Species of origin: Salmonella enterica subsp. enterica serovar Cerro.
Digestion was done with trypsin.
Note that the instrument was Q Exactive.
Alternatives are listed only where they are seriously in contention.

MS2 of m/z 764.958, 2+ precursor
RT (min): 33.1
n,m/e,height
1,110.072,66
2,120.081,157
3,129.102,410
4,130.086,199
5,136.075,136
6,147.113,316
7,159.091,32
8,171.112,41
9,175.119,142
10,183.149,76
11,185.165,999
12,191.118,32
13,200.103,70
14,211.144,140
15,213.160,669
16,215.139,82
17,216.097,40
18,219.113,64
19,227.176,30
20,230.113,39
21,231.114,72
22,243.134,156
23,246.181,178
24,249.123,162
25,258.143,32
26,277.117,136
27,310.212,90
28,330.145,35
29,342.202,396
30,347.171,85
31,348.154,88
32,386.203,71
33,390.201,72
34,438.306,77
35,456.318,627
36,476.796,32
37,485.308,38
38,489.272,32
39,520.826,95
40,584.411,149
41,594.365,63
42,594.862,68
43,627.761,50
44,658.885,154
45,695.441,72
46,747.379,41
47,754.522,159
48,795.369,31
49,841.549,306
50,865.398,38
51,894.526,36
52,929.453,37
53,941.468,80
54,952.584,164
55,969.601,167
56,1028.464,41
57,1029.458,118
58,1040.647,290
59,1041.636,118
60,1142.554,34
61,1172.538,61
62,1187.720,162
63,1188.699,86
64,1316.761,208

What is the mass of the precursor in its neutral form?
The neutral mass is 1527.901 Da, from (m/z − 1.00728) × 2.

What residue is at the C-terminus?
K, lysine.

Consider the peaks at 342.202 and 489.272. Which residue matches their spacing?
With a residue mass of 147.068, phenylalanine (F) matches the gap of 147.070.

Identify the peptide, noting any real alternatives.
VIEFAQSGLKPLVK
Probability correct: 0.99

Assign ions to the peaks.
147.113 is y1, 246.181 is y2, 456.318 is y4, 584.411 is y5, 754.522 is y7, 841.549 is y8, 969.601 is y9, 485.308 is y9++, 1040.647 is y10, 520.826 is y10++, 1187.720 is y11, 594.365 is y11++, 1316.761 is y12, 658.885 is y12++, 213.160 is b2, 342.202 is b3, 489.272 is b4, 129.102 is y1-H2O, 130.086 is y1-NH3, 438.306 is y4-H2O, 952.584 is y9-NH3, 476.796 is y9-NH3++, 185.165 is a2, 171.112 is int(GL), 183.149 is int(PL-CO), 191.118 is int(FA-CO), 200.103 is int(AQ), 211.144 is int(PL), 215.139 is int(IE-CO), 216.097 is int(QS), 219.113 is int(FA), 243.134 is int(IE), 249.123 is int(EF-CO), 258.143 is int(SGL), 277.117 is int(EF), 310.212 is int(PLV), 330.145 is int(EFA-H2O), 347.171 is int(FAQ), 348.154 is int(EFA), 386.203 is int(QSGL), 390.201 is int(IEF), 120.081 is imm. F, 594.862 is y11++ isotope

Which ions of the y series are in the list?
y1, y2, y4, y5, y7, y8, y9, y10, y11 and y12.

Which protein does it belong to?
ATP-dependent endonuclease (A6E75_13420, A0A2T9QAS6), residues 411 to 424; it is shared, with other genes numbering 1.

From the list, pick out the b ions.
b2, b3 and b4.

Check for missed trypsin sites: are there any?
There are none.